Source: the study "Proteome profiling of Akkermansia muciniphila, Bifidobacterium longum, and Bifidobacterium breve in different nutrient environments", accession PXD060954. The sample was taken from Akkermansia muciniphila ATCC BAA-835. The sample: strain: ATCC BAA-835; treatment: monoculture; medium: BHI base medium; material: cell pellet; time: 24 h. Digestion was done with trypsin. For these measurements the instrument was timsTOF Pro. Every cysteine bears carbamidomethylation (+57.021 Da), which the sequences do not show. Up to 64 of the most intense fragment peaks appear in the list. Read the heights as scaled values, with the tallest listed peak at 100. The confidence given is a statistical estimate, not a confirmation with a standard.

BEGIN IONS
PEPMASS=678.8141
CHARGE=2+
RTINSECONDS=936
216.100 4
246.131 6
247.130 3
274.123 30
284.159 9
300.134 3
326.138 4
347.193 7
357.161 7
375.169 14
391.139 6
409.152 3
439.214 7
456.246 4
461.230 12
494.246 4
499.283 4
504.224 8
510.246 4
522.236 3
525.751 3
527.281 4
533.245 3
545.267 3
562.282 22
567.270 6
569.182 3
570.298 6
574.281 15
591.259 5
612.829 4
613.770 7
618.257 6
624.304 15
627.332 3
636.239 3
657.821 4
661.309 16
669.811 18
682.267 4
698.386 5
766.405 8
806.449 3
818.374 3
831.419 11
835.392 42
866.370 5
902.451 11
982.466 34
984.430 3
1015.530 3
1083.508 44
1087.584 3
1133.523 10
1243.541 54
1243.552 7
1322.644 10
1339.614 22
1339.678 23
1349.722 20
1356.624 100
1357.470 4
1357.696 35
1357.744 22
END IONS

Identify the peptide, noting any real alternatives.
ICTFCLTNEAK
Conf.: 0.99

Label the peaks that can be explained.
1356.62 prec | 1243.54 y10 | 1083.51 y9 | 835.39 y7 | 982.47 y8 | 274.12 b2 | 562.28 y5 | 669.81 prec-H2O++ | 375.17 b3 | 461.23 y4 | 504.22 b4-H2O | 347.19 y3 | 357.16 b3-H2O | 613.77 y10-NH3++ | 246.13 a2 | 391.14 int CTF-H2O | 494.25 a4 | 682.27 b5 | 216.10 int TN | 522.24 b4 | 533.25 y9-H2O++ | 569.18 int CTFC | 818.37 y7-NH3 | 409.15 int CTF
Apparently also in the isolation window: QDVLAGLSPDKQS/2 at m/z 679.35, with 456.25 b4 | 527.28 b5 | 574.28 y5 | 831.42 y8 | 902.45 y9